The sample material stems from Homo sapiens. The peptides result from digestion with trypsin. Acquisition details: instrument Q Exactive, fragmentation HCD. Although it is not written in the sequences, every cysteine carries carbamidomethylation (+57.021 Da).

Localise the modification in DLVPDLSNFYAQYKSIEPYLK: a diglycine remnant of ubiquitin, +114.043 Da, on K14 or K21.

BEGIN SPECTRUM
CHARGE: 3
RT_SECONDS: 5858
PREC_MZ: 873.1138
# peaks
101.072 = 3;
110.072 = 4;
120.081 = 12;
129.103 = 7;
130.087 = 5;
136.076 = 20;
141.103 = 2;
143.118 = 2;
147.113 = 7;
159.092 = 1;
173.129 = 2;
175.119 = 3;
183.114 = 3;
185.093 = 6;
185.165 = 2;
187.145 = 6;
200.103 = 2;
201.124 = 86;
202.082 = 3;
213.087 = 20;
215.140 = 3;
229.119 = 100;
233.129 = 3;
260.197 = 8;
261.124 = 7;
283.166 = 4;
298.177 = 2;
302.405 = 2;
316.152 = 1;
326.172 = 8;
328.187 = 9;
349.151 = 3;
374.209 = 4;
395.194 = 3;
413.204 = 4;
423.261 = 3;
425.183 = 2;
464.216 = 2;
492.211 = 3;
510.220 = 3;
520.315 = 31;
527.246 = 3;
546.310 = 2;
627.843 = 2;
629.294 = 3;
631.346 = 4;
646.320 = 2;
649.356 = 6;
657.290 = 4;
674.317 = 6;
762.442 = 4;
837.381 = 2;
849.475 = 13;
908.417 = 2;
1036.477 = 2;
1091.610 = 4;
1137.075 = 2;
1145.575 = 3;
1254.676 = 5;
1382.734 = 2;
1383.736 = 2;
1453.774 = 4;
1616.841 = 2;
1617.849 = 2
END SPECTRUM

The modified site is K14, giving DLVPDLSNFYAQYK(+114.04)SIEPYLK. ion(s): y2 at 260.197, y4 at 520.315 and y7 at 849.475 | fits: K14 | does not fit: K21.

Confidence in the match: confident, 99%
Labelled peaks:
- Q immonium, 101.072
- F immonium, 120.081
- y1-H2O, 129.103
- y1-NH3, 130.087
- Y immonium, 136.076
- y1, 147.113
- internal-PD-CO, 185.093
- internal-AQ, 200.103
- a2, 201.124
- internal-SN, 202.082
- internal-PD, 213.087
- b2, 229.119
- internal-PY-CO, 233.129
- y2, 260.197
- internal-PY, 261.124
- internal-DLS, 316.152
- internal-PDL, 326.172
- b3, 328.187
- internal-SNF, 349.151
- internal-PYL, 374.209
- internal-PDLS, 413.204
- y3, 423.261
- internal-NFY, 425.183
- y4, 520.315
- internal-PDLSN, 527.246
- y8²⁺, 546.310
- y9²⁺, 627.843
- y5-H2O, 631.346
- y5, 649.356
- internal-PDLSNF, 674.317
- y6, 762.442
- y7, 849.475
- y8, 1091.610
- y18²⁺, 1145.575
- y9, 1254.676
- y10, 1382.734
- y10+i, 1383.736
- y11, 1453.774
- y12, 1616.841
- y12+i, 1617.849